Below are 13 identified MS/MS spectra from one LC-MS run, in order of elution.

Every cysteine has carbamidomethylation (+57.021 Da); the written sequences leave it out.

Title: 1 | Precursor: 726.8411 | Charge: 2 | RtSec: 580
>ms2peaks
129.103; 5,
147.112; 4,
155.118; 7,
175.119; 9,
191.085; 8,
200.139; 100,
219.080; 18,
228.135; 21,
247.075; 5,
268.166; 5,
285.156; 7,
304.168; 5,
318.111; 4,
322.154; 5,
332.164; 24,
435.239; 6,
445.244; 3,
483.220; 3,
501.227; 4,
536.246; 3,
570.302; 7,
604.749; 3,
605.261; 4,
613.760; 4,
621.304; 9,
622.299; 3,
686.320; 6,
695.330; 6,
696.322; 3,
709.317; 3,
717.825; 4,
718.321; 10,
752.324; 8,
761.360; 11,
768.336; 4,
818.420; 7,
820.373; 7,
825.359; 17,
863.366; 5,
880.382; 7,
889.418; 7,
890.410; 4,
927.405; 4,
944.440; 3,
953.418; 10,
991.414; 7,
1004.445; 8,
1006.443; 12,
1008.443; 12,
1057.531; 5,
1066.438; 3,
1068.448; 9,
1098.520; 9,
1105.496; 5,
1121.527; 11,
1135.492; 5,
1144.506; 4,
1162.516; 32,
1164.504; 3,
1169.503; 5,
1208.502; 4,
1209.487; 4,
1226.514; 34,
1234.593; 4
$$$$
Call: M(ox)ALLQQSENQM(ox)K
How sure: fairly high, 90%
PTMs: oxidation on M1 and oxidation on M11
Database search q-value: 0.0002
Peaks accounted for: 147.112 y1; 536.246 y4; 752.324 y6; 880.382 y7; 1008.443 y8; 1121.527 y9; 1234.593 y10; 219.080 b2; 332.164 b3; 445.244 b4; 129.103 y1-H2O; 863.366 y7-NH3; 944.440 y8-CH4SO; 991.414 y8-NH3; 1057.531 y9-CH4SO; 268.166 b3-CH4SO; 191.085 a2; 304.168 a3; 718.321 precursor-NH3++

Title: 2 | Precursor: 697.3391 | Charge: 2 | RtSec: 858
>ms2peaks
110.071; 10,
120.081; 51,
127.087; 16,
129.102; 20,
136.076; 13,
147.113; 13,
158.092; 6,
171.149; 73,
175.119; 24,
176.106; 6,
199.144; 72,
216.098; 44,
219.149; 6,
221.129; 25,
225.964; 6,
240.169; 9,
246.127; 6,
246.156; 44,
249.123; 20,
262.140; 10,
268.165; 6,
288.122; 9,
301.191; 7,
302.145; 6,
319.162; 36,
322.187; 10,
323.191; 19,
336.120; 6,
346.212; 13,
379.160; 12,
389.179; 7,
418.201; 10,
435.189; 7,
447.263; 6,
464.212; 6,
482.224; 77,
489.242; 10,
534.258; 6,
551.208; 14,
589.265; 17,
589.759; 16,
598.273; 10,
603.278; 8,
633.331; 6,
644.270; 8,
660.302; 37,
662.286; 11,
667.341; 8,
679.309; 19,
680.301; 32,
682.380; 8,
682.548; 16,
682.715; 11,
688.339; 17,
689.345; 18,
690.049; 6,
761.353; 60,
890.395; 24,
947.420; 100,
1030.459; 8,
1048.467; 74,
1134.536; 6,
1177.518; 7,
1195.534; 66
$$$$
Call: VVFTGETGNAGDAR
How sure: high, 99%
PTMs: none
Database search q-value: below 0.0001
Peaks accounted for: 175.119 y1; 246.156 y2; 418.201 y4; 489.242 y5; 603.278 y6; 660.302 y7; 761.353 y8; 890.395 y9; 947.420 y10; 1048.467 y11; 1195.534 y12; 598.273 y12++; 199.144 b2; 346.212 b3; 447.263 b4; 158.092 y1-NH3; 1030.459 y11-H2O; 1177.518 y12-H2O; 589.265 y12-H2O++; 589.759 y12-NH3++; 171.149 a2; 688.339 precursor-H2O++; 221.129 internal FT-CO; 249.123 internal FT; 288.122 internal TGE; 435.189 internal FTGE; 120.081 F immonium

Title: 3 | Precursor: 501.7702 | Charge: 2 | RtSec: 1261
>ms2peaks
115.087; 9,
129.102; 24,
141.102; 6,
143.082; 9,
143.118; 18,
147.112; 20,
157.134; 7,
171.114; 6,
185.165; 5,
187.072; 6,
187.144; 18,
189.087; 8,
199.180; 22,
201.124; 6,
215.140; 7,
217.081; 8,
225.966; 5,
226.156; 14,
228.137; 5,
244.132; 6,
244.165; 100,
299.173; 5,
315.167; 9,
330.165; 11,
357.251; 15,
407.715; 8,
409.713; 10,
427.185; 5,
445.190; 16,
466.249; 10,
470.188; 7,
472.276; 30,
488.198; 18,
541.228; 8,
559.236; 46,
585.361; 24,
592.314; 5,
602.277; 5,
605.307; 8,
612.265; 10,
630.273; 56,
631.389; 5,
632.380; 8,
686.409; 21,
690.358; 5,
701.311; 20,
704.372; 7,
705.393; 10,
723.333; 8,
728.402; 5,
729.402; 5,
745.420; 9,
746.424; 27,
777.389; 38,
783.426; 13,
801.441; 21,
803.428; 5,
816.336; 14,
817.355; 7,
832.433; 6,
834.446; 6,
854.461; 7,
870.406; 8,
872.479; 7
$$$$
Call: GIQVWSNAK
How sure: fairly high, 90%
PTMs: none
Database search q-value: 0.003
Peaks accounted for: 147.112 y1; 605.307 y5; 704.372 y6; 832.433 y7; 171.114 b2; 299.173 b3; 129.102 y1-H2O; 201.124 y2-NH3; 315.167 y3-NH3; 407.715 y7-H2O++; 143.118 a2
Probable second peptide in the scan: KDEDAAADTIDIPK (3+), giving 244.132 b2; 244.165 y2; 357.251 y3; 472.276 y4; 488.198 b4; 559.236 b5; 585.361 y5; 630.273 b6; 686.409 y6; 701.311 b7; 801.441 y7; 816.336 b8; 872.479 y8

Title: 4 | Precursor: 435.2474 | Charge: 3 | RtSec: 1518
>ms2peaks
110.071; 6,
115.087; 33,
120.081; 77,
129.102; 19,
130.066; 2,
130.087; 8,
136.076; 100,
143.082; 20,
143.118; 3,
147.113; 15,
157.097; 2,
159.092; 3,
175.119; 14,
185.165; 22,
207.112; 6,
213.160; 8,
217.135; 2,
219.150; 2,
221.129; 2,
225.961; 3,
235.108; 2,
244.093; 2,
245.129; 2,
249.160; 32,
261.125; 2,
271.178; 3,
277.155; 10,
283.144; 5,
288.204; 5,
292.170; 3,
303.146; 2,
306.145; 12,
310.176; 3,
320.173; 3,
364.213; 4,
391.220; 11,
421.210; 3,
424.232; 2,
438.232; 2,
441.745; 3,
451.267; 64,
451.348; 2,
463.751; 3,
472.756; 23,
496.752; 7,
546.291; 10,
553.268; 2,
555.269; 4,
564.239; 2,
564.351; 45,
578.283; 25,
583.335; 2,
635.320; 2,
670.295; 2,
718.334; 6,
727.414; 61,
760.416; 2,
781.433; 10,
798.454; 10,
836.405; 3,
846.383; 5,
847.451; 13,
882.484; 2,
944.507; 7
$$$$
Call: LVFPSEENLKK
How sure: high, 99%
PTMs: none
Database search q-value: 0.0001
Organism: Scophthalmus maximus
Peaks accounted for: 147.113 y1; 760.416 y6; 847.451 y7; 424.232 y7++; 944.507 y8; 472.756 y8++; 546.291 y9++; 213.160 b2; 129.102 y1-H2O; 130.087 y1-NH3; 463.751 y8-H2O++; 185.165 a2; 120.081 F immonium
Probable second peptide in the scan: AAYIYIR (2+), giving 143.082 b2; 175.119 y1; 288.204 y2; 306.145 b3; 451.267 y3; 564.351 y4; 727.414 y5; 798.454 y6

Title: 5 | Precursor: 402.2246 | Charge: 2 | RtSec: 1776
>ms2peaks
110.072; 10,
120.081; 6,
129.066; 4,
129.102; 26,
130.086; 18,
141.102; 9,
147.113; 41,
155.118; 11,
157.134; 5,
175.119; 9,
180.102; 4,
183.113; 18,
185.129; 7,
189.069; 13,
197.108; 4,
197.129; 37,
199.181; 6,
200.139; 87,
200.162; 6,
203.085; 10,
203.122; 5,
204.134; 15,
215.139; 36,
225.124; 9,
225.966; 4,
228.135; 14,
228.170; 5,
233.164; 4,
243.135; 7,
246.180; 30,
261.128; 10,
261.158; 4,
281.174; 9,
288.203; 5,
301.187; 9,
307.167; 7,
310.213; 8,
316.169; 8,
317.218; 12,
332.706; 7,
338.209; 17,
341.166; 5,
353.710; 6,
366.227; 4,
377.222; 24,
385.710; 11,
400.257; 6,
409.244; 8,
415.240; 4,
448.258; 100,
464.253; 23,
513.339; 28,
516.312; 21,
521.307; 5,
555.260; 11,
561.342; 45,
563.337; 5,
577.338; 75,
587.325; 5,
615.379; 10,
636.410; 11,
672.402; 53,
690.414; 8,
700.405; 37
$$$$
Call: MGVDIIR
How sure: fairly high, 90%
PTMs: none
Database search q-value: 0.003
Peaks accounted for: 175.119 y1; 288.203 y2; 516.312 y4; 615.379 y5; 672.402 y6; 189.069 b2

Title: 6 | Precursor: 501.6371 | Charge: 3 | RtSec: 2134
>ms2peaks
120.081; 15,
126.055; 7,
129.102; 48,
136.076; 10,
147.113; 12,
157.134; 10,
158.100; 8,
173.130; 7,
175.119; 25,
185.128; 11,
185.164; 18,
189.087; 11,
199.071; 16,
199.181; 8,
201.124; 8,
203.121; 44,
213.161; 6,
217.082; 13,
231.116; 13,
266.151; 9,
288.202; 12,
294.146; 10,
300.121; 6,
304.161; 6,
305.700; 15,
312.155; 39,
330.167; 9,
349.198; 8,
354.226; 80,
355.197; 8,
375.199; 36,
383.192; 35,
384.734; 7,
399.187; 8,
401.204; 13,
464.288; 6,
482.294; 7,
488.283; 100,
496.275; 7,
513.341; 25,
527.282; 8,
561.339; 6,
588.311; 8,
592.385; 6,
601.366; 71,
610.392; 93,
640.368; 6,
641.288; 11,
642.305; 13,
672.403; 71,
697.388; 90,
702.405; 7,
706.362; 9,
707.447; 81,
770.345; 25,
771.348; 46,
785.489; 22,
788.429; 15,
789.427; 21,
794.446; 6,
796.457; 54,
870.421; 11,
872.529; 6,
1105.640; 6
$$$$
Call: VGLKPSDVPPPLGVK
How sure: high, 99%
PTMs: none
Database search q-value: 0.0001
Peaks accounted for: 147.113 y1; 513.341 y5; 610.392 y6; 305.700 y6++; 707.447 y7; 354.226 y7++; 697.388 b7; 349.198 b7++; 796.457 b8; 496.275 y10-NH3++; 129.102 a2; 300.121 internal PSD; 312.155 internal DVP; 399.187 internal PSDV; 464.288 internal PPLGV; 561.339 internal PPPLGV
Probable second peptide in the scan: ESLAILAER (2+), giving 175.119 y1; 217.082 b2; 304.161 y2; 330.167 b3; 375.199 y3; 401.204 b4; 488.283 y4; 601.366 y5; 672.403 y6; 785.489 y7

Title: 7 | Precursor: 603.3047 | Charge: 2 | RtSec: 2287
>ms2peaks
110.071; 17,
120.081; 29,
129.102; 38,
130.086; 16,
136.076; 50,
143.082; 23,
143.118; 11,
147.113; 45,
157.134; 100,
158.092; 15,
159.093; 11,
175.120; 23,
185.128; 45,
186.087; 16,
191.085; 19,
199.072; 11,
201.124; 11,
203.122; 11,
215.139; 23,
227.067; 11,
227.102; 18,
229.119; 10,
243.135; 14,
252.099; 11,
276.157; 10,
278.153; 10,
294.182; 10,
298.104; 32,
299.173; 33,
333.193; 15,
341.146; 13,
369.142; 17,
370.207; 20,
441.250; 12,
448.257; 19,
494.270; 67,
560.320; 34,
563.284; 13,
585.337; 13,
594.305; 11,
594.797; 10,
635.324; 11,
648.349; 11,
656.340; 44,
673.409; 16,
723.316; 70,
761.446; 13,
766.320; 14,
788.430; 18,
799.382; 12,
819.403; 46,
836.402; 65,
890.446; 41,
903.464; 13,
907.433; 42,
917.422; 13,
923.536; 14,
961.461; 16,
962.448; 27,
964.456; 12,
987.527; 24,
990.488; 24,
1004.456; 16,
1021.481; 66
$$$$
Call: ALNALCDGLMK
How sure: high, 99%
PTMs: only the fixed ones
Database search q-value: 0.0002
Peaks accounted for: 147.113 y1; 278.153 y2; 448.257 y4; 563.284 y5; 723.316 y6; 836.402 y7; 907.433 y8; 1021.481 y9; 185.128 b2; 299.173 b3; 370.207 b4; 129.102 y1-H2O; 130.086 y1-NH3; 1004.456 y9-NH3; 157.134 a2; 594.305 precursor-H2O++; 594.797 precursor-NH3++

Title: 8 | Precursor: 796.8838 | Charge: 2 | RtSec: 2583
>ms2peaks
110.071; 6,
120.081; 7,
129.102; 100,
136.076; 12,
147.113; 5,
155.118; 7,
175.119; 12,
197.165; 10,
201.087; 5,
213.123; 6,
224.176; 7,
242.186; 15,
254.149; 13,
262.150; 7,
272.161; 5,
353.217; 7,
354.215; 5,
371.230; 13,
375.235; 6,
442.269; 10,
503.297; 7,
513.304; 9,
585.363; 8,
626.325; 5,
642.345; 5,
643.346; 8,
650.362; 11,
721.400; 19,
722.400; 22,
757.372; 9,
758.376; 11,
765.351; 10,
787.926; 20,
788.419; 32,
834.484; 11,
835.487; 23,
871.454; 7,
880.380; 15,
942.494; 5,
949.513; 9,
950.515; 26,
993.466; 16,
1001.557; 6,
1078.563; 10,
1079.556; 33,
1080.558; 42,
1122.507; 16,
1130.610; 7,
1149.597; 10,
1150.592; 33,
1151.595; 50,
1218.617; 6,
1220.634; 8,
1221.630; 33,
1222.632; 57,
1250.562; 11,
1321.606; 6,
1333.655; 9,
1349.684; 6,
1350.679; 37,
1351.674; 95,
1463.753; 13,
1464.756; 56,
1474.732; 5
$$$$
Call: GTLAQELDFENEAR
How sure: fairly high, 90%
PTMs: none
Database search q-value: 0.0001
Peaks accounted for: 175.119 y1; 765.351 y6; 880.380 y7; 993.466 y8; 1122.507 y9; 1250.562 y10; 1321.606 y11; 272.161 b3; 254.149 b3-H2O; 120.081 F immonium
Probable second peptide in the scan: KLEAAEDIAFQLSR (2+), giving 242.186 b2; 262.150 y2; 371.230 b3; 375.235 y3; 442.269 b4; 503.297 y4; 513.304 b5; 642.345 b6; 650.362 y5; 721.400 y6; 757.372 b7; 834.484 y7; 949.513 y8; 1149.597 y10; 1220.634 y11

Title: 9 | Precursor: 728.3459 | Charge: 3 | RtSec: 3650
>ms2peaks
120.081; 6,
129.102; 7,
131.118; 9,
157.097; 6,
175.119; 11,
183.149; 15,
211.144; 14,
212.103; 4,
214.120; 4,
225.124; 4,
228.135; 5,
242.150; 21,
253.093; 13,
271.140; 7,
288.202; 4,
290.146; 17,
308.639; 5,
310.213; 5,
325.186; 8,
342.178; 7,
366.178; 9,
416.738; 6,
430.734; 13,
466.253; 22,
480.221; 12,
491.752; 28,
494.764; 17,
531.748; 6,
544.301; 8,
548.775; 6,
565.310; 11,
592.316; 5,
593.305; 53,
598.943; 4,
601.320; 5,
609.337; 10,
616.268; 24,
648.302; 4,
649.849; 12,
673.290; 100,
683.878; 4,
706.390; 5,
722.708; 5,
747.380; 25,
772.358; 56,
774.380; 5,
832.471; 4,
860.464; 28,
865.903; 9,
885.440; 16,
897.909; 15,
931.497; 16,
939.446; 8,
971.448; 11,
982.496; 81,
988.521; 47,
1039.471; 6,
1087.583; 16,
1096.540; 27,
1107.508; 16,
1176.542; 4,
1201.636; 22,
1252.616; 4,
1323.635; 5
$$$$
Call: LQFPM(ox)NIFHSGSDEFEIR
How sure: fairly high, 90%
PTMs: oxidation on M5
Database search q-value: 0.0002
Peaks accounted for: 175.119 y1; 288.202 y2; 1039.471 y9; 897.909 y15++; 598.943 y15+++; 971.448 y16++; 242.150 b2; 939.446 y16-CH4SO++; 225.124 b2-NH3; 120.081 F immonium
Probable second peptide in the scan: DHINLPGIAGVNPLVGPNDDR (3+), giving 253.093 b2; 290.146 y2; 366.178 b3; 480.221 b4; 593.305 b5; 616.268 y5; 673.290 y6; 747.380 b7; 772.358 y7; 860.464 b8; 885.440 y8; 931.497 b9; 982.496 y9; 988.521 b10; 1087.583 b11; 1096.540 y10; 1201.636 b12

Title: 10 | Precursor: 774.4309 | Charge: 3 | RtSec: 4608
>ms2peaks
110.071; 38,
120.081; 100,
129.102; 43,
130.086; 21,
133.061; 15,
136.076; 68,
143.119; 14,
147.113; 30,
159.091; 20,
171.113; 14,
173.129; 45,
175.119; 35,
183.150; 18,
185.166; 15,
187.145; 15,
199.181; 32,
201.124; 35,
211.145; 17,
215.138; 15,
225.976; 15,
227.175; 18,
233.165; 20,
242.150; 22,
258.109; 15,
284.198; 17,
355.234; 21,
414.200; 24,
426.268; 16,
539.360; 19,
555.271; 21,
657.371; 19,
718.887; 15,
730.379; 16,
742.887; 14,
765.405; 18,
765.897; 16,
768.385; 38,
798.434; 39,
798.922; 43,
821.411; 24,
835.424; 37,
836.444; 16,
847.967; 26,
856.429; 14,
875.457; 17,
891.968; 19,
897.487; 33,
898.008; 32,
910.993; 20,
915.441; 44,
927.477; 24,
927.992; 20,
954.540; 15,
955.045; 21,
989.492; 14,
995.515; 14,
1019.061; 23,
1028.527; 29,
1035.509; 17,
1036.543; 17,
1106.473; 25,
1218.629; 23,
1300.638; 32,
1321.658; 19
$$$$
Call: LGLALAIGGGVVNSALFNVDAGHR
How sure: high, 99%
PTMs: none
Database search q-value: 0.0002
Peaks accounted for: 175.119 y1; 915.441 y8; 1028.527 y9; 1300.638 y12; 835.424 y17++; 891.968 y18++; 927.477 y19++; 171.113 b2; 284.198 b3; 355.234 b4; 539.360 b6; 143.119 a2; 242.150 internal GLA; 110.071 H immonium; 120.081 F immonium

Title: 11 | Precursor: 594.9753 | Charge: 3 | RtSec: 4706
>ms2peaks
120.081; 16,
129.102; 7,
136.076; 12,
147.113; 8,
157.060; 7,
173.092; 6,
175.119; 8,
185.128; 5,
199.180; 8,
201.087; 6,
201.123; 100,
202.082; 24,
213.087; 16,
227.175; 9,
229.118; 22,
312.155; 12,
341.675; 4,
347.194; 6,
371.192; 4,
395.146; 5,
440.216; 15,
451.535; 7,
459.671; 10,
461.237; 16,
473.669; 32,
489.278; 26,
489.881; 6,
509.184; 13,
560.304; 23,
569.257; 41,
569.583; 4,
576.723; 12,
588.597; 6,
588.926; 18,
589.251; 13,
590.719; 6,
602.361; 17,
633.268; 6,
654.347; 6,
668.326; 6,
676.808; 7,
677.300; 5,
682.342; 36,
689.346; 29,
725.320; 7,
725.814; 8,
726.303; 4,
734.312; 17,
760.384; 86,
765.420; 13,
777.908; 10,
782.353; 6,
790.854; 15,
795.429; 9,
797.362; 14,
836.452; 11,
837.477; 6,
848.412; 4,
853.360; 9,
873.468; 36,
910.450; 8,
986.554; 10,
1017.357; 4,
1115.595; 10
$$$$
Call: DLPDVQELIAEVNAEK
How sure: high, 98%
PTMs: none
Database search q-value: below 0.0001
Peaks accounted for: 147.113 y1; 347.194 y3; 461.237 y4; 560.304 y5; 689.346 y6; 760.384 y7; 873.468 y8; 986.554 y9; 1115.595 y10; 777.908 y14++; 229.118 b2; 668.326 b6; 797.362 b7; 910.450 b8; 129.102 y1-H2O; 201.123 a2; 173.092 internal AE-CO; 185.128 internal IA; 199.180 internal LI-CO; 201.087 internal AE; 213.087 internal PD; 227.175 internal LI; 312.155 internal PDV; 371.192 internal QEL; 440.216 internal PDVQ; 569.257 internal PDVQE; 682.342 internal PDVQEL

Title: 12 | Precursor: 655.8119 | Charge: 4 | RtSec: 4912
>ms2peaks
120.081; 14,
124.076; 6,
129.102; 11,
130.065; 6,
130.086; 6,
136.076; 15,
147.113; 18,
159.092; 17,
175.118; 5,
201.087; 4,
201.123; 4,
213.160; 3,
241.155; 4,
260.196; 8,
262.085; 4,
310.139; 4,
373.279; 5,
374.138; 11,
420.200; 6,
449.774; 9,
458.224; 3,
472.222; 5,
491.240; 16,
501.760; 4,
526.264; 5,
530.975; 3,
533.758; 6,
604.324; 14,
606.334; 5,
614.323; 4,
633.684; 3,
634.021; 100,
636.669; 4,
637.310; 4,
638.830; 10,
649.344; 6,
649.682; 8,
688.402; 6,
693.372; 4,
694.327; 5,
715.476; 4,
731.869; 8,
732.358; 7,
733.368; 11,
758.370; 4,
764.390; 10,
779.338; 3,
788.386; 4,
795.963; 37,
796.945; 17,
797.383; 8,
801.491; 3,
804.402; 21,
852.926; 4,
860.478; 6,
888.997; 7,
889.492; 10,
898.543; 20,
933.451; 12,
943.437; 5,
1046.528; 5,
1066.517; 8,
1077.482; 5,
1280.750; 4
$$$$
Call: FSAM(ox)LAGYQNTINM(ox)LEAELANMR
How sure: fairly high, 90%
PTMs: oxidation on M4 and oxidation on M14
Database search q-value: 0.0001
Peaks accounted for: 175.118 y1; 420.200 y3; 491.240 y4; 604.324 y5; 733.368 y6; 804.402 y7; 933.451 y8; 1046.528 y9; 637.310 b6; 694.327 b7; 458.224 y8-H2O++; 120.081 F immonium; 136.076 Y immonium

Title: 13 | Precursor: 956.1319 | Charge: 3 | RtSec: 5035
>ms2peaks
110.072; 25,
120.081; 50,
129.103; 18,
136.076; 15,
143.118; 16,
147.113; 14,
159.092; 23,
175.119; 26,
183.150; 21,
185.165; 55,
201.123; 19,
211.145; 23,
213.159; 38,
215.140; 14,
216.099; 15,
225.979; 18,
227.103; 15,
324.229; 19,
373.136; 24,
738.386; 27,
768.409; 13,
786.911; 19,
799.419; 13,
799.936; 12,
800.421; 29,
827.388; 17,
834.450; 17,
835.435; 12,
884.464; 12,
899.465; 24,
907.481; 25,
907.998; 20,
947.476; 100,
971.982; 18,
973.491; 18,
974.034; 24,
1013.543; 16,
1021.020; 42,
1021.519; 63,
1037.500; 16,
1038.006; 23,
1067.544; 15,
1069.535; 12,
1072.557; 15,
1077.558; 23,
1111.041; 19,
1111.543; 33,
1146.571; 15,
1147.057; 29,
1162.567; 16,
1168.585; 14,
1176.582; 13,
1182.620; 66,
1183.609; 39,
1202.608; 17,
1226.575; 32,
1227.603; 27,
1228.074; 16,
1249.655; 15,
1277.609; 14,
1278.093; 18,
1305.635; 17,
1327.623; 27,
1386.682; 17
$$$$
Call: LVTTCAFMCDAPIHEIFDGIGLMVR
How sure: fairly high, 90%
PTMs: only the fixed ones
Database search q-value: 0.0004
Peaks accounted for: 175.119 y1; 1249.655 y11; 834.450 y15++; 971.982 y17++; 1037.500 y18++; 1111.041 y19++; 1146.571 y20++; 1226.575 y21++; 1327.623 y23++; 213.159 b2; 185.165 a2; 110.072 H immonium; 120.081 F immonium; 1038.006 y18++ isotope; 1111.543 y19++ isotope

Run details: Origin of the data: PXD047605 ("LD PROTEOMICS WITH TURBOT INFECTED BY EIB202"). The sample originates from Scophthalmus maximus. Turbot were injected intraperitoneally with PBS, live Edwardsiella piscicida EIB202, or inactivated EIB202 to test how immune stimulation changes the liver lipid droplet proteome. Liver lipid droplets were isolated 48 hours after injection and analysed by label-free quantitative proteomics. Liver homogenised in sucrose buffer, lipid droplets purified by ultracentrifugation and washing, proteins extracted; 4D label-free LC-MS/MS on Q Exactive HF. The protease used was trypsin. For these measurements the instrument was Q Exactive HF and fragmentation was done by HCD.